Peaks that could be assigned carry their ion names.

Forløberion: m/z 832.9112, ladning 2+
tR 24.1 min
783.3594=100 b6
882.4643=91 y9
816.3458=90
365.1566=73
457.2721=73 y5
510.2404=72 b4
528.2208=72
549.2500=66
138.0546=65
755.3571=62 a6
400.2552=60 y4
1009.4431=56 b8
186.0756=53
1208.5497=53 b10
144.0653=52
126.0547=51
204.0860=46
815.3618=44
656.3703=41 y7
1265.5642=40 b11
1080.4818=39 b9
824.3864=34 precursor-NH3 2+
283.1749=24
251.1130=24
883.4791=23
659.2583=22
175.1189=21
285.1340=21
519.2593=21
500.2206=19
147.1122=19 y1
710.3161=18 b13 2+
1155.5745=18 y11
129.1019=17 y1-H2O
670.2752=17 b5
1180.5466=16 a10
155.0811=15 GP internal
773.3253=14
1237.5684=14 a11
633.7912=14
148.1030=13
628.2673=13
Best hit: TRHDC[Carbamidomethyl]IPEAQGPGVK [very strong]
Modified residues: carbamidomethylation on C5 | Chemical formula: C69H113N23O23S | Monoisotopic mass: 1663.8100 Da | Precursor error: -1.3 ppm | Protein's organism: Dreissena polymorpha

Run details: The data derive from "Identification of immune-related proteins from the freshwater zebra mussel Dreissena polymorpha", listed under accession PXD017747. Sample organism: Dreissena polymorpha. Cleavage enzyme: trypsin. Spectra from Q Exactive HF.